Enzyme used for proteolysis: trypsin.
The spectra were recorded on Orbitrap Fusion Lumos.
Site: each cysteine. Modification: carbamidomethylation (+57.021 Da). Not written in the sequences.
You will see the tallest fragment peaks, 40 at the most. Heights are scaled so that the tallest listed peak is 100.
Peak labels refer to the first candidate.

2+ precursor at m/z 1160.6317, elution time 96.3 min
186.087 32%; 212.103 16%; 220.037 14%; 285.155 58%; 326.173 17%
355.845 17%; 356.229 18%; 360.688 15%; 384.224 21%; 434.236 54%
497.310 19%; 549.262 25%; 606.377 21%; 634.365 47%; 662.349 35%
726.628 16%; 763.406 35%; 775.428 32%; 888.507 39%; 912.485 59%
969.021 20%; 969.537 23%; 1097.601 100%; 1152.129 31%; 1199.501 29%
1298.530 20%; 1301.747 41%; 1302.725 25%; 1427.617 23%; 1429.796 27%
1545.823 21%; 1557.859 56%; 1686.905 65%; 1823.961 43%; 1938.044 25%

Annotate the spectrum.
- 186.087: b2
- 285.155: b3
- 356.229: a4
- 384.224: b4
- 434.236: y4
- 497.310: b5
- 549.262: y5
- 634.365: b6
- 662.349: y6
- 763.406: b7
- 775.428: y7
- 888.507: y8
- 912.485: y16^2
- 969.021: y17^2
- 1152.129: p-NH3^2
- 1301.747: y12
- 1429.796: y13
- 1545.823: b14
- 1557.859: y14
- 1686.905: y15
- 1823.961: y16

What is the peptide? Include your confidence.
  GQVVLHEQQSNVILLLDTTGR	secure

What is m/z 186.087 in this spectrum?
That's b2 at m/z 186.087, in other words the first 2 residues (GQ), charge 1+.

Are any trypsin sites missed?
None were missed.